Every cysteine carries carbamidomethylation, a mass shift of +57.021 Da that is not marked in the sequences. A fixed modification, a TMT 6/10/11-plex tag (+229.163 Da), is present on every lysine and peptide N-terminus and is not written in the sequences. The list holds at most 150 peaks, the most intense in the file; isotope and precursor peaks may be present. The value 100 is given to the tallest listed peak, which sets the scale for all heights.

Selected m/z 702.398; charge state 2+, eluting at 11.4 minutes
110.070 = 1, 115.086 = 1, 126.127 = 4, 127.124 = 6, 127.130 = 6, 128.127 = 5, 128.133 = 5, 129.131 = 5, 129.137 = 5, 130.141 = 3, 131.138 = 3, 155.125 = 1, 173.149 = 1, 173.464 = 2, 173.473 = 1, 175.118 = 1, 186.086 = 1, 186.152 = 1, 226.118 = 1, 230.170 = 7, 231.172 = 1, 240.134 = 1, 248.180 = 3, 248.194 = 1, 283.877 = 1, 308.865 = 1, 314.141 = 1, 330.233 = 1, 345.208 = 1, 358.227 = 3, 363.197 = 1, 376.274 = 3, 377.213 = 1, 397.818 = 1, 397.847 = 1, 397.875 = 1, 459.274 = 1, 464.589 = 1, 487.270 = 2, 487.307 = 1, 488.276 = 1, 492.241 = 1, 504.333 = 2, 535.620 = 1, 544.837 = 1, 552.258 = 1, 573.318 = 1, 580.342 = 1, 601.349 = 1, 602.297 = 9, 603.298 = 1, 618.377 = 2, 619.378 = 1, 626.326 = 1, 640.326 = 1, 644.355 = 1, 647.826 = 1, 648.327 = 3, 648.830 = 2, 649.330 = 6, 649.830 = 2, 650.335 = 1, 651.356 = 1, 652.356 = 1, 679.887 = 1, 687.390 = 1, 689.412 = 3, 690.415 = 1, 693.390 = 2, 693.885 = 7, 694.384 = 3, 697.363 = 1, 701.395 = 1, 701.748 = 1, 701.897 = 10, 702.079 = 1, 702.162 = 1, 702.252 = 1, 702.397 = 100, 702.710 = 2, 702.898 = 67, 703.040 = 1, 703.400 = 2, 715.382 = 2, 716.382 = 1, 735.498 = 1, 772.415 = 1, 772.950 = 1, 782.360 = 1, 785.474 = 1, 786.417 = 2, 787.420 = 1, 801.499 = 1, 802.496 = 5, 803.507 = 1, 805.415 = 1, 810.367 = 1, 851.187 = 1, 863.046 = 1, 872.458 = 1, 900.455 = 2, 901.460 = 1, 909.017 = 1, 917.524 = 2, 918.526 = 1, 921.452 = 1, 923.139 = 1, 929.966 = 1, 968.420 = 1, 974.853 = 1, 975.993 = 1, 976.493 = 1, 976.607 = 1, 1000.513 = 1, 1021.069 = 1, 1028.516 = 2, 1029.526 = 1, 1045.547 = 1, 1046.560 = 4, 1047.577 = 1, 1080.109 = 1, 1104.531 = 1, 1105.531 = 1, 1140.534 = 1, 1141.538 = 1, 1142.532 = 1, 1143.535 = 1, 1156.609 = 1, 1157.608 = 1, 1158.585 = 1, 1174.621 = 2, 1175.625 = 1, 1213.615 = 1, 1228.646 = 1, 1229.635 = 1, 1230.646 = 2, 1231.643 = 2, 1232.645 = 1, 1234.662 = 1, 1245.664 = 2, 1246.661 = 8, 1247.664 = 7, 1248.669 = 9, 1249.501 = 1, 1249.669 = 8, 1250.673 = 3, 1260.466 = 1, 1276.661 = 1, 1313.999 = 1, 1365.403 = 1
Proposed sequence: QEDIANQK
Posterior probability: 0.99
Formula: C54[13C]8H104N14[15N]2O20; Monoisotopic mass: 1402.7822 Da; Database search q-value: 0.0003; Species: Chaetomium thermophilum; Precursor neutral mass: 1402.781 Da; Stretches of unproven order: none
Fragment matches: 126.127 (tag reporter) | 127.124 (tag reporter) | 127.130 (tag reporter) | 128.127 (tag reporter) | 128.133 (tag reporter) | 129.131 (tag reporter) | 129.137 (tag reporter) | 130.141 (tag reporter) | 131.138 (tag reporter) | 186.086 (internal-AN) | 230.170 (intact tag) | 231.172 (intact tag isotope) | 330.233 (a1) | 345.208 (y4^2) | 358.227 (b1) | 376.274 (y1) | 487.270 (b2) | 487.307 (y2-NH3) | 488.276 (b2 isotope) | 504.333 (y2) | 601.349 (y3-NH3) | 602.297 (b3) | 603.298 (b3 isotope) | 618.377 (y3) | 619.378 (y3 isotope) | 687.390 (a4) | 689.412 (y4) | 690.415 (y4 isotope) | 693.390 (prec-H2O^2) | 693.885 (prec-NH3^2) | 694.384 (prec-NH3^2 isotope) | 697.363 (b4-H2O) | 702.397 (prec^2) | 702.898 (prec^2 isotope) | 703.400 (prec^2 2nd isotope) | 715.382 (b4) | 716.382 (b4 isotope) | 785.474 (y5-NH3) | 786.417 (b5) | 787.420 (b5 isotope) | 802.496 (y5) | 900.455 (b6) | 901.460 (b6 isotope) | 917.524 (y6) | 918.526 (y6 isotope) | 1028.516 (b7) | 1029.526 (b7 isotope) | 1046.560 (y7)

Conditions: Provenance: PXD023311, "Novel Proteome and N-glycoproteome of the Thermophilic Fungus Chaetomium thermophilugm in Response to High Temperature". The biological material was derived from Thermochaetoides thermophila. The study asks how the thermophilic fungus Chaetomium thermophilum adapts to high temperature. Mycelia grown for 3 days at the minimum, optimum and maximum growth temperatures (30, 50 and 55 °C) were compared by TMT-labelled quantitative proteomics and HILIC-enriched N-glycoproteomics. Experimental condition: strain: CGMCC 3.17990; material: mycelium; medium: CCM medium; time: 3 days growth; temperature: 30, 50 and 55 °C mixed in one TMT set; fraction: 6. Enzyme: trypsin. Run on Q Exactive Plus, fragmented with HCD.